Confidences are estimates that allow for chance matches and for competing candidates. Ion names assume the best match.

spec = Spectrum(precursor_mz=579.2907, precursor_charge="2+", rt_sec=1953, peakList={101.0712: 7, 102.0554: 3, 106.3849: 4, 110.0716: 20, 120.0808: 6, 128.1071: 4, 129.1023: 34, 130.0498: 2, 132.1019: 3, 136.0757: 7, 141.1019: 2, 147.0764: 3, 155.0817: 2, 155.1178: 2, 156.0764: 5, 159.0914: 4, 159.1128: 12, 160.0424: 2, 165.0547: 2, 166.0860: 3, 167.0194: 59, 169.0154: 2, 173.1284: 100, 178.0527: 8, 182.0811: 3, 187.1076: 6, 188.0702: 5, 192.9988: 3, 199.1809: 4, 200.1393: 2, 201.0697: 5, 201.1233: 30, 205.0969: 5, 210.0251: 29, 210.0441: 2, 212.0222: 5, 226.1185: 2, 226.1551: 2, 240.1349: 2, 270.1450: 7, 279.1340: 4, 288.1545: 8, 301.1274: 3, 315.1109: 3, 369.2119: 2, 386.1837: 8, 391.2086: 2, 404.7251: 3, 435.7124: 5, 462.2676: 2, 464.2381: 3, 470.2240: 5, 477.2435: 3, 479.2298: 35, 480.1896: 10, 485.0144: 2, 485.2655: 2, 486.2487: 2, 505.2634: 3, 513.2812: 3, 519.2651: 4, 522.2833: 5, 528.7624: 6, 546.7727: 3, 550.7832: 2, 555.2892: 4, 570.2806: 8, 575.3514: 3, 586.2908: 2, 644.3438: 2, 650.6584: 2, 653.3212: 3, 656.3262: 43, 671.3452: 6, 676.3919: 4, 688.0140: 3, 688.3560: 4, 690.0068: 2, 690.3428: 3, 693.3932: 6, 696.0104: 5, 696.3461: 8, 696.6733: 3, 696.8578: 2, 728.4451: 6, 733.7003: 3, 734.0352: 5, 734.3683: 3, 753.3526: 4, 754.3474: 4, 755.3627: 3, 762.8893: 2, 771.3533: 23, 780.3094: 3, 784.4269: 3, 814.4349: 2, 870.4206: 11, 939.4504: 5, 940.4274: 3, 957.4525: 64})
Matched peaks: 205.0969 = y1 +W; 519.2651 = y4 +RGT; 656.3262 = y5 +H; 771.3533 = y6 +D; 386.1837 = y6^2; 870.4206 = y7 +V; 435.7124 = y7^2; 957.4525 = y8 +S; 479.2298 = y8^2; 528.7624 = y9^2 +V; 201.1233 = b2 +TV; 288.1545 = b3 +S; 477.2435 = b9^2; 939.4504 = y8-18; 940.4274 = y8-17; 470.2240 = y8-18^2; 270.1450 = b3-18; 369.2119 = b4-18; 173.1284 = a2; 570.2806 = precursor-18^2; 159.1128 = internal VS-28; 187.1076 = internal VS; 110.0716 = immonium H; 159.0914 = immonium W
Assignment: TVSVDHRGTW (very high)
Mods: none | Chemical formula: C50H76N16O16 | Explained intensity: 53% | Cleavages seen: 7 of 9 | Species: Homo sapiens | Precursor neutral mass: 1156.567 Da

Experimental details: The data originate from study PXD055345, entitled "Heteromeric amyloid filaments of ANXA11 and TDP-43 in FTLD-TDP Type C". Organism: Homo sapiens. Experimental condition: material: prefrontal cortex, sarkosyl-insoluble filament extract; clinical group: FTLD-TDP type C; extract: sarkosyl-insoluble, chymotrypsin digest; fraction: 2. The digesting enzyme was chymotrypsin. Spectra from Q Exactive Plus, fragmentation method HCD.